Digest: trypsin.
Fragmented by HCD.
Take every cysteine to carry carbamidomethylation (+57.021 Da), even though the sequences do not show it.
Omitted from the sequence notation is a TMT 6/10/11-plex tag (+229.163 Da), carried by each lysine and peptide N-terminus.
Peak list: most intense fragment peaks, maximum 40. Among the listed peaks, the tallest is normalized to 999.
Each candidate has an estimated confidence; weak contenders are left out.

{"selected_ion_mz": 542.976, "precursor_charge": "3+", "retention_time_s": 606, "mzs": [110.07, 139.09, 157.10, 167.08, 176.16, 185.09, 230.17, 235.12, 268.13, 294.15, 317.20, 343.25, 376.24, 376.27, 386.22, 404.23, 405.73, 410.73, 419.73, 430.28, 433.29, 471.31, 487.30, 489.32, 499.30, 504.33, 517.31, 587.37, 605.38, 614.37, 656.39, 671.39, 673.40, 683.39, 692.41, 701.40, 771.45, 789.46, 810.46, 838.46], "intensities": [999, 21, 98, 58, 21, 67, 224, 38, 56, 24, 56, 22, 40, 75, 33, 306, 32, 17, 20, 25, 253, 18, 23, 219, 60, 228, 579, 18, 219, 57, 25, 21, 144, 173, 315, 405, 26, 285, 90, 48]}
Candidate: SSIPSHPSTAGK
Probability: 99%
Also possible: n/a
PTMs: only the fixed ones
Molecular formula: C65[13C]8H121N17[15N]2O22
Calculated mass: 1625.9143 Da
Cleavages seen: 11 of 11
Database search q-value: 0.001
Observed mass: 1625.906 Da
Specificity: one end was not made by the enzyme
Order not shown by the fragments: none
Ion assignments: 110.07 -> imm H, 157.10 -> internal-PS-CO, 167.08 -> internal-PS-H2O, 185.09 -> internal-PS, 230.17 -> whole tag, 235.12 -> internal-HP, 317.20 -> b1, 376.24 -> a2, 376.27 -> y1, 386.22 -> b2-H2O, 404.23 -> b2, 410.73 -> b6-H2O++, 419.73 -> b6++, 433.29 -> y2, 487.30 -> y3-NH3, 489.32 -> a3, 499.30 -> b3-H2O, 504.33 -> y3, 517.31 -> b3, 587.37 -> y4-H2O, 605.38 -> y4, 614.37 -> b4, 673.40 -> a5, 683.39 -> b5-H2O, 692.41 -> y5, 701.40 -> b5, 771.45 -> y6-H2O, 789.46 -> y6, 810.46 -> a6, 838.46 -> b6